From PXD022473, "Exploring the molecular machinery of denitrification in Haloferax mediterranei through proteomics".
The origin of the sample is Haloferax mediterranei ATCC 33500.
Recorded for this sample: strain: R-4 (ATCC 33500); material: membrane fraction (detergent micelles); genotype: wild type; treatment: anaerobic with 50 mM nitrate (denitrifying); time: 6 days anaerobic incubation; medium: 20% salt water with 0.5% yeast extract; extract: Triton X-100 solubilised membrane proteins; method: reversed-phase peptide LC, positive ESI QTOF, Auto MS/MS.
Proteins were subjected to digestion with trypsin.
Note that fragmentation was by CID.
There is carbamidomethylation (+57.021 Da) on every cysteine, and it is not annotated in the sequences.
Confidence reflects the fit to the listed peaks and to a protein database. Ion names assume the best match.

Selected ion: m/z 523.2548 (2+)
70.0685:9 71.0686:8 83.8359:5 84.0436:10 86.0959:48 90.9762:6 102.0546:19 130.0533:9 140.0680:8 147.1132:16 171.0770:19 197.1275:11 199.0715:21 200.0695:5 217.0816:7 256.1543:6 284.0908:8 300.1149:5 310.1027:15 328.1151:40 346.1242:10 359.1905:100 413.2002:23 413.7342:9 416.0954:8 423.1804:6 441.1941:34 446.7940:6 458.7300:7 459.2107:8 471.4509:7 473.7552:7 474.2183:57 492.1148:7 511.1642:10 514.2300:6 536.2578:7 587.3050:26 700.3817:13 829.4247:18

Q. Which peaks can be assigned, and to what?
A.
mz,ion
147.1132,y1 +K
359.1905,y3 +PD
474.2183,y4 +D
587.3050,y5 +L
700.3817,y6 +L
829.4247,y7 +E
458.7300,y8²⁺ +S
217.0816,b2 +ES
346.1242,b3 +E
459.2107,b4 +L
199.0715,b2-H2O
328.1151,b3-H2O
441.1941,b4-H2O
102.0546,a1
84.0436,imm. E-H2O
86.0959,imm. L/I

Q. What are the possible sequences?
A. ESELLDPDK
Estimated probability: 99%
Alternatives: n/a

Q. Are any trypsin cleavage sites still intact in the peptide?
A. None were missed.

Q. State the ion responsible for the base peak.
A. Ion y3 is the peak at m/z 359.1905: the last 3 residues (PDK), charge 1+.